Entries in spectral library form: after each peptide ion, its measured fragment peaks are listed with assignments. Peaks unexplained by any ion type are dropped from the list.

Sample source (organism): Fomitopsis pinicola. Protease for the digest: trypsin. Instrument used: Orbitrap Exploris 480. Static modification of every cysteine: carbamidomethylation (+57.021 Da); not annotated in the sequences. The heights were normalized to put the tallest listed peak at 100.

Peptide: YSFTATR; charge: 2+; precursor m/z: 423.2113
[120.0806, 31] immonium F
[136.0754, 100] immonium Y
[175.1189, 14] y1
[223.1064, 22] a2
[251.1030, 8] b2
[347.2035, 8] y3
[430.2426, 5] y4-H2O
[448.2522, 21] y4
[595.3196, 33] y5
[682.3506, 33] y6
ID confidence: good, 95%

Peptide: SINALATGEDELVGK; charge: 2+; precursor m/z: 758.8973
[129.1027, 53] y1-H2O
[173.1289, 100] a2
[201.1241, 42] b2
[204.1349, 45] y2
[303.1996, 53] y3
[386.1986, 63] b4
[846.4050, 49] y8
[947.4668, 53] y9
[1018.5160, 94] y10
ID confidence: firm, 99%